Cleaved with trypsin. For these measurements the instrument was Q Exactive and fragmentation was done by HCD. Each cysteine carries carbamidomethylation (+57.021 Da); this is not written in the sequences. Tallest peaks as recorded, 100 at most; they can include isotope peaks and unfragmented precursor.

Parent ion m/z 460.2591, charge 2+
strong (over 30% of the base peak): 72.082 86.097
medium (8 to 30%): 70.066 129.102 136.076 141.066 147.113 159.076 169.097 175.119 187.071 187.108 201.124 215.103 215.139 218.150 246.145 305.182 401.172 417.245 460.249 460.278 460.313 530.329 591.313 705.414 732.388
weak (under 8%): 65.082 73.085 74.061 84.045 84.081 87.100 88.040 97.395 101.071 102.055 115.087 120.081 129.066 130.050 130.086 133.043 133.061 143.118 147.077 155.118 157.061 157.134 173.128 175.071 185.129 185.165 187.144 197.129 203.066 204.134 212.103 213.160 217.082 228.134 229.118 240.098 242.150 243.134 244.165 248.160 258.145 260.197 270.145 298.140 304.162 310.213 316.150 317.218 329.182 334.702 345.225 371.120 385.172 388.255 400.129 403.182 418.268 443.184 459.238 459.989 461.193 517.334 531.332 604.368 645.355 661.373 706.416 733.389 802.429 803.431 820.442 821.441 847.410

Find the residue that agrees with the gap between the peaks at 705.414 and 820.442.
The gap comes to 115.028. The residue that fits is aspartate (D), residue mass 115.027.

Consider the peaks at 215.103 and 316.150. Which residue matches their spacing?
The two peaks differ by 101.047; this matches threonine (T), residue mass 101.048.

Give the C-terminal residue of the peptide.
Lysine [K].

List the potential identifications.
- VDTSVIGTK | 0.99

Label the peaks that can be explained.
Imm-V = 72.082, Imm-V M+1 = 73.085, Imm-T = 74.061, Imm-K-NH3 = 84.081, Imm-L/I = 86.097, Imm-L/I M+1 = 87.100, Imm-D = 88.040, y1-H2O = 129.102, y1-NH3 = 130.086, int. GT-H2O = 141.066, y1 = 147.113, int. GT = 159.076, int. VI-CO = 185.165, a2 = 187.108, y4-NH3^2 = 201.124, int. VI = 213.160, b2 = 215.103, int. DT = 217.082, y2 = 248.160, b3-H2O = 298.140, y3 = 305.182, b3 = 316.150, b4-H2O = 385.172, b4 = 403.182, y4 = 418.268, y5 = 517.334, y6 = 604.368, y7 = 705.414, y7 M+1 = 706.416, y8-H2O = 802.429, y8-H2O M+1 = 803.431, y8 = 820.442, y8 M+1 = 821.441

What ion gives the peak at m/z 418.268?
What appears at m/z 418.268 is y4, namely the last 4 residues (IGTK), charge 1+.